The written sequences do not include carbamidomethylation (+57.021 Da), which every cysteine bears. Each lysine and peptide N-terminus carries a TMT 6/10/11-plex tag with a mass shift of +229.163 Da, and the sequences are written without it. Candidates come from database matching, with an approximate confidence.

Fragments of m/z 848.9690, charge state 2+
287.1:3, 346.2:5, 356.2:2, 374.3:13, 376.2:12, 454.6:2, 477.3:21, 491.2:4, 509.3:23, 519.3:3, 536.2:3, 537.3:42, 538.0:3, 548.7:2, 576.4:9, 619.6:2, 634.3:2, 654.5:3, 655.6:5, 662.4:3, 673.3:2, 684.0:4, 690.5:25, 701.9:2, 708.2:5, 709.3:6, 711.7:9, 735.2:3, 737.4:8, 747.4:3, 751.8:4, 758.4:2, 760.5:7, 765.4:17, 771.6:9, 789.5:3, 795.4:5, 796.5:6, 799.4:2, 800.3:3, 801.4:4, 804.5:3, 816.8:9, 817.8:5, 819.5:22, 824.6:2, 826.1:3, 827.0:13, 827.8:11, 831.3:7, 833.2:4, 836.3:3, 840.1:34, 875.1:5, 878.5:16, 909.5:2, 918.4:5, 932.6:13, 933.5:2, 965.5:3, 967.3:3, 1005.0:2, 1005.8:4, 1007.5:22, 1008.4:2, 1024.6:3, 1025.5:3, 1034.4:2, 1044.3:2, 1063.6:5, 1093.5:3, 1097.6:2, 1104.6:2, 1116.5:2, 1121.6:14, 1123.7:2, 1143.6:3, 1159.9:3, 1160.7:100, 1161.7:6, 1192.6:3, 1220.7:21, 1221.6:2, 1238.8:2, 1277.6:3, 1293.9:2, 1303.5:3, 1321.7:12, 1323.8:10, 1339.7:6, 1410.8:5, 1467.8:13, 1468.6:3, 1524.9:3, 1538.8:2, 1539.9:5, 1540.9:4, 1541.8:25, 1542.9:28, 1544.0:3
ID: GSYPMIENVTK
How sure: 99%
Modified residues: only the fixed ones | Monoisotopic mass: 1695.9271 Da | Precursor error: -2.2 ppm | Explained intensity: 61% | Bond coverage: 10 of 10 | Observed mass: 1695.923 Da
Identified fragments: 287.1 b1; 346.2 a2; 356.2 b2-H2O; 374.3 b2; 376.2 y1; 477.3 y2; 509.3 a3; 519.3 b3-H2O; 537.3 b3; 576.4 y3; 634.3 b4; 662.4 y9++; 690.5 y4; 737.4 a5; 747.4 b5-H2O; 765.4 b5; 819.5 y5; 840.1 parent-H2O++; 878.5 b6; 932.6 y6; 933.5 y6 13C; 1007.5 b7; 1008.4 b7 13C; 1063.6 y7; 1104.6 b8-NH3; 1121.6 b8; 1143.6 y8-NH3; 1160.7 y8; 1161.7 y8 13C; 1192.6 a9; 1220.7 b9; 1221.6 b9 13C; 1321.7 b10; 1323.8 y9; 1410.8 y10

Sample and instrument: The material is from Rattus norvegicus. Sample conditions: strain: Han Wistar (RjHan:WI); time: 12 weeks on diet; diet: CDAA and CSAA animals mixed in one TMT plex. Digestion of the proteins employed trypsin. These are CID spectra acquired on Orbitrap Fusion Lumos. Fragment tolerance: 0.5 m/z.